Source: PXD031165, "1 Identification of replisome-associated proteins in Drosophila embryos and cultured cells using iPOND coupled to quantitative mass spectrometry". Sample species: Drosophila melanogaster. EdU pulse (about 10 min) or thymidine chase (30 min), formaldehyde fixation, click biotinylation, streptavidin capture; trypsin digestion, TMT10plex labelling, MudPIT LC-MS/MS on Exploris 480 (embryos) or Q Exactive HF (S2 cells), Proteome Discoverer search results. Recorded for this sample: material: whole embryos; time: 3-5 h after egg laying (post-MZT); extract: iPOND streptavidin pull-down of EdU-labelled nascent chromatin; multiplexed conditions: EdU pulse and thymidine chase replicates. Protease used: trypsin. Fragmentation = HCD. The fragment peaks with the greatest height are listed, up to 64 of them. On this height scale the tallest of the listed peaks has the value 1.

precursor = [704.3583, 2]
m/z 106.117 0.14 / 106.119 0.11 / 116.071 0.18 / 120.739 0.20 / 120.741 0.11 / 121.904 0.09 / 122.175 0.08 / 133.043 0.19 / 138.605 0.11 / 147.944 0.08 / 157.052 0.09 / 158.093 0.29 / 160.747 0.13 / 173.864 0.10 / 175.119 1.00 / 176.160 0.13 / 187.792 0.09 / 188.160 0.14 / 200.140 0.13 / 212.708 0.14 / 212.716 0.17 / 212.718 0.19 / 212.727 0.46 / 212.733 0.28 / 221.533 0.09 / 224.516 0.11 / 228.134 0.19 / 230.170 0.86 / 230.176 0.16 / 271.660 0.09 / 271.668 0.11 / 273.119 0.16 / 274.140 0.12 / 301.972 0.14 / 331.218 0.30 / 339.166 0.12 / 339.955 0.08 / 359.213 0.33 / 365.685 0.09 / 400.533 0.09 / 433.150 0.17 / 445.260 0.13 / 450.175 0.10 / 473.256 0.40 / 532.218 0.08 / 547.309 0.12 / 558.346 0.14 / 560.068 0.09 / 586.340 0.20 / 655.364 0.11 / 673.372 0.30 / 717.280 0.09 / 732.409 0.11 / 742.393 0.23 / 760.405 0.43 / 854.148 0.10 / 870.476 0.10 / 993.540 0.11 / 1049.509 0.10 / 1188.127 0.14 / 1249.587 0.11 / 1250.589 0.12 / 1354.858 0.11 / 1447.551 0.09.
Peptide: [TMT6plex]-ENLSSVVC[Carbamidomethyl]DR
Confidence: 99%
Formula: C54[13C]4H99N16[15N]O21S
Protein: Telomere-associated protein RIF1 (Rif1, Q9XZ34)
Taxon: Drosophila melanogaster
Neutral mass: 1406.702 Da
Stretches of unproven order: C8-D9
Peaks accounted for:
y(1)	175.12
y(3)	450.18
y(9)	1049.51
b(1)	359.21
b(2)	473.26
b(3)	586.34
b(4)	673.37
b(5)	760.41
y(1)-NH3	158.09
y(2)-NH3	273.12
y(3)-NH3	433.15
y(4)-NH3	532.22
b(4)-H2O	655.36
b(5)-H2O	742.39
a(1)	331.22
a(2)	445.26
a(3)	558.35
a(5)	732.41
int SSV	274.14
imm C(cam)	133.04
whole tag	230.17